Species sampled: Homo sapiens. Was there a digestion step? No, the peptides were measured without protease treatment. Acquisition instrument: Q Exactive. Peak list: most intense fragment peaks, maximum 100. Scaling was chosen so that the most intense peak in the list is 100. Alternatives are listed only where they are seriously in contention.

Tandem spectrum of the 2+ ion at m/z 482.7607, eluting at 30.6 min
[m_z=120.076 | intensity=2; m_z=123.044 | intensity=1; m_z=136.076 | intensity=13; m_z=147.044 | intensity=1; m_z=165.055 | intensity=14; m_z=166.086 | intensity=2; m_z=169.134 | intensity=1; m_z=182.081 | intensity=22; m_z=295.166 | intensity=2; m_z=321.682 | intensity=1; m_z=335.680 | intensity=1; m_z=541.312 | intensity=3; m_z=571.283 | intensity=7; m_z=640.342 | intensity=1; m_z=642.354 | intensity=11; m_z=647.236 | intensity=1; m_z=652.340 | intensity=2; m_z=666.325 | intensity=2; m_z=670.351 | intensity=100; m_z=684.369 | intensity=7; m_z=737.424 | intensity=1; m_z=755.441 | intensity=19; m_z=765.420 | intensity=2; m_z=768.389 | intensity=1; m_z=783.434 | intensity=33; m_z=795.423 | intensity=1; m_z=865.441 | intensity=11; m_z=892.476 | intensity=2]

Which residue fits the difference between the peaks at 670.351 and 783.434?
Between the peaks lies a gap of 113.083, matching leucine or isoleucine (L/I), for which the residue mass is 113.084.

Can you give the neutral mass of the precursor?
The neutral mass is 963.507 Da, from (m/z − 1.00728) × 2.

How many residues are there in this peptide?
The peptide is 8 residues long.

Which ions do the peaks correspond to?
| m/z | ion |
|---|---|
| 182.081 | y1 |
| 295.166 | y2 |
| 768.389 | y6 |
| 865.441 | y7 |
| 541.312 | b5 |
| 670.351 | b6 |
| 335.680 | b6 2+ |
| 783.434 | b7 |
| 652.340 | b6-H2O |
| 765.420 | b7-H2O |
| 169.134 | a2 |
| 642.354 | a6 |
| 755.441 | a7 |
| 571.283 | int. PRTSE |
| 684.369 | int. PRTSEI |
| 136.076 | immonium Y |

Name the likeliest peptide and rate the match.
VPRTSEIY
Probability: 99%